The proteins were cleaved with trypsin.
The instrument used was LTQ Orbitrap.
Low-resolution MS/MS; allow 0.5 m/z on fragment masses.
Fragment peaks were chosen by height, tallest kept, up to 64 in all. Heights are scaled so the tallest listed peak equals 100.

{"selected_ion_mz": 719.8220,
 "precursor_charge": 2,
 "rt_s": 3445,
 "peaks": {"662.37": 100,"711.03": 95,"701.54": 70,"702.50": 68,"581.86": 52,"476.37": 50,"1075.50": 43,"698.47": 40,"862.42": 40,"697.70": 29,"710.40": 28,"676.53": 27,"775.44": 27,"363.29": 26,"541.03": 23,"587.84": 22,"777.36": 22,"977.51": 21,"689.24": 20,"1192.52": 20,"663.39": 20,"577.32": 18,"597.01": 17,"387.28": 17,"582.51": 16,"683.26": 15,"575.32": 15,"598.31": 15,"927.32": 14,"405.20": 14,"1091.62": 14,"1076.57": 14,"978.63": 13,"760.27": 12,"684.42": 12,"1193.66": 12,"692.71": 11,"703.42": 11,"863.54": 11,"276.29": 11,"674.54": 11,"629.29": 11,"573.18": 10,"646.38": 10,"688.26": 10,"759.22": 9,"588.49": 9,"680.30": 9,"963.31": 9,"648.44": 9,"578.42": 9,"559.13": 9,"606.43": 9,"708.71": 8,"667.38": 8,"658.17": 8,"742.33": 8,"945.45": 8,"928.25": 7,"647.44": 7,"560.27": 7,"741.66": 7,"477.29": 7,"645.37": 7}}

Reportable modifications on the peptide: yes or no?
No reportable modification.

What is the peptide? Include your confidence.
{"MDTNDSISVAEEK": "99%"}

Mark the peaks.
mz,ion
276.29,y2
405.20,y3
476.37,y4
477.29,y4 iso1
559.13,b5-H2O
575.32,y5
577.32,b5
578.42,b5 iso1
597.01,y11²⁺
662.37,y6
663.39,y6 iso1
711.03,prec-H2O²⁺
760.27,b7-NH3
775.44,y7
777.36,b7
862.42,y8
863.54,y8 iso1
945.45,b9-H2O
963.31,b9
977.51,y9
978.63,y9 iso1
1091.62,y10
1192.52,y11
1193.66,y11 iso1

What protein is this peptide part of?
Cell morphogenesis protein PAG1 (TAO3, P40468), residues 2262 to 2274.